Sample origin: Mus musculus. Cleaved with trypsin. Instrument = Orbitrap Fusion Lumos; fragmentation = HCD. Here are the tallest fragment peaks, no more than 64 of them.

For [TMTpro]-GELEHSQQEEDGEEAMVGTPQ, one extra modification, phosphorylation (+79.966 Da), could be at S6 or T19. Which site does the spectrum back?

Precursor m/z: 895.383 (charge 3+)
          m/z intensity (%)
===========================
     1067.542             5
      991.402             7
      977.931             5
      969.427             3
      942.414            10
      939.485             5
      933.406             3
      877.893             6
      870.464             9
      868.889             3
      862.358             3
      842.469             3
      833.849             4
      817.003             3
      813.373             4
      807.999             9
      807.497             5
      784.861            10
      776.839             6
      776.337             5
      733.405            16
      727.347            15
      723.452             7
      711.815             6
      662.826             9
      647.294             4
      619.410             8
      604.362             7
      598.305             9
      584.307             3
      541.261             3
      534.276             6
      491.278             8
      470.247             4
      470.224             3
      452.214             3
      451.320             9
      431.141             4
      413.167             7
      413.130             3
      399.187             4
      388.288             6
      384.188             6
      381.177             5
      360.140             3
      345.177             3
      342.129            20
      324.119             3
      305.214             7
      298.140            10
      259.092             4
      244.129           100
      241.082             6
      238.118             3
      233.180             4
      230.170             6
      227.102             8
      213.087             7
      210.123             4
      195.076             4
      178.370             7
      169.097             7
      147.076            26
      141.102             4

The modification is assigned to S6: [TMTpro]-GELEHS[Phospho]QQEEDGEEAMVGTPQ. Putting the modification on S6 matches b9^2+ at 711.815, b10^2+ at 776.337 and b14^2+ at 991.402; putting it on T19 does not.

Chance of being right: 0.99
Assignments: {"y1": 147.076, "y2-NH3": 227.102, "internal-EE-H2O": 241.082, "y2": 244.129, "internal-EE": 259.092, "intact tag": 305.214, "y3": 345.177, "y4-H2O": 384.188, "internal-EEDG": 431.141, "b6-H3PO4^2+": 470.247, "b2": 491.278, "b7-H3PO4^2+": 534.276, "b8-H3PO4^2+": 598.305, "b3": 604.362, "b8^2+": 647.294, "b9-H3PO4^2+": 662.826, "b9^2+": 711.815, "b10-H3PO4^2+": 727.347, "b4": 733.405, "b10^2+": 776.337, "b10^2+ 13C": 776.839, "b11-H3PO4^2+": 784.861, "b12-H3PO4^2+": 813.373, "b11^2+": 833.849, "a5": 842.469, "b12^2+": 862.358, "b5": 870.464, "b13-H3PO4^2+": 877.893, "b6-H3PO4": 939.485, "b14-H3PO4^2+": 942.414, "b15-H3PO4^2+": 977.931, "b14^2+": 991.402, "b7-H3PO4": 1067.542}